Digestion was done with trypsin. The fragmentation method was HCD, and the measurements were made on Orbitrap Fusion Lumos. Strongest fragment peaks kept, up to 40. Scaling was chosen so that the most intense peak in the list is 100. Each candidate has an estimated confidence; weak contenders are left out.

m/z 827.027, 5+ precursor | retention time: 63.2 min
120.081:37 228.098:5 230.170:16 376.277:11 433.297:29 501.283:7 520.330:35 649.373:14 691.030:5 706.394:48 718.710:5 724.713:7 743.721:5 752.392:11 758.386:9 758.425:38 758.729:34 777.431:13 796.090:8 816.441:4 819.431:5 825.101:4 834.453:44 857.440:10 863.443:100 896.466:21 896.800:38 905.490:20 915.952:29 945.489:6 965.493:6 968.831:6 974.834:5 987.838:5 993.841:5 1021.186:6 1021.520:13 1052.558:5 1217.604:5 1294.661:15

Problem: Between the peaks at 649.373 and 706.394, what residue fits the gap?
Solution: The match is glycine (G): gap 57.021, residue mass 57.021.

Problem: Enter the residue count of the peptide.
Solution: Number of residues: 38.

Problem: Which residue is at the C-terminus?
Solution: Lysine (K).

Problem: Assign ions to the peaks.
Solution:
F immonium	120.08
intact tag	230.17
y1	376.28
y2	433.30
b7++	501.28
y3	520.33
y4	649.37
b19+++	691.03
y5	706.39
b20+++	724.71
y37^5	758.39
b5	758.43
y6	777.43
b22+++	796.09
y7-H2O	816.44
b23+++	825.10
y7	834.45
b24+++	863.44
b25+++	896.47
b25+++ 13C	896.80
y8	905.49
b26+++	945.49
y9	1052.56
b24++	1294.66

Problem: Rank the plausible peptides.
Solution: [TMT6plex]-NVLSDSRPASSSRPGASTATTISDVFSGTFAGAGESGK[TMT6plex]
Estimated confidence: very strong